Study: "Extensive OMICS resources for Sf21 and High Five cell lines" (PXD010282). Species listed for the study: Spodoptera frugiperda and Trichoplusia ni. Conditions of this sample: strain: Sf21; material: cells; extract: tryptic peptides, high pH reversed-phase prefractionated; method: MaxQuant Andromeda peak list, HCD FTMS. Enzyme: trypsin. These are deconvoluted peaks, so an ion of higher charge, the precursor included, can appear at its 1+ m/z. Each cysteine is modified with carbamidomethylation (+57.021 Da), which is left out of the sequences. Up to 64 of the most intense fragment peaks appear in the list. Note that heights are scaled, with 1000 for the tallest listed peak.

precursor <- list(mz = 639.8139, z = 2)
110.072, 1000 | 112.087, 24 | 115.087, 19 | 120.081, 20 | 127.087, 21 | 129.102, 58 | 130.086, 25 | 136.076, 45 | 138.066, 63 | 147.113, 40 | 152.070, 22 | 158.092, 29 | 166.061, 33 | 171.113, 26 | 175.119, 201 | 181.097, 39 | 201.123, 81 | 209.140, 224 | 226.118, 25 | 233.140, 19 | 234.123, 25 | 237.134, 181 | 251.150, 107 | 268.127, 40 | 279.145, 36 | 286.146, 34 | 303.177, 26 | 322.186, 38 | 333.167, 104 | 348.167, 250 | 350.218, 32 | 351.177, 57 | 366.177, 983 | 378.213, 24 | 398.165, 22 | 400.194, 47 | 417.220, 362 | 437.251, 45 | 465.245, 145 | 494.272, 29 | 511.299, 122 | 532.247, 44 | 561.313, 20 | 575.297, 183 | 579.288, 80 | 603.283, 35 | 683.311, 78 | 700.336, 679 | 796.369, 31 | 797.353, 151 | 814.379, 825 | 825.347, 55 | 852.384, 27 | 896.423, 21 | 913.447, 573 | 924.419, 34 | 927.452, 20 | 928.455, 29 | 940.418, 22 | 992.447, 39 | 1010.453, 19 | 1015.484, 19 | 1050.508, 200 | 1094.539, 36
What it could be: {"DLHVNPADNQR": "99%"}
PTMs: none
Chemical formula: C52H83N19O19
Intensity explained: 82%
Stretches of unproven order: D1-L2
What each peak is: 110.07 imm H, 112.09 imm R-NH3, 158.09 y1-NH3, 175.12 y1, 201.12 a2, 209.14 int(HV-CO), 237.13 int(HV), 251.15 int(LH), 303.18 y2, 348.17 b3-H2O, 350.22 int(LHV), 351.18 int(HVN), 366.18 b3, 398.17 int(NPAD), 400.19 y3-NH3, 417.22 y3, 437.25 a4, 465.25 b4, 532.25 y4, 579.29 b5, 603.28 y5, 683.31 y6-NH3, 700.34 y6, 796.37 y7-H2O, 797.35 y7-NH3, 814.38 y7, 896.42 y8-NH3, 913.45 y8, 1050.51 y9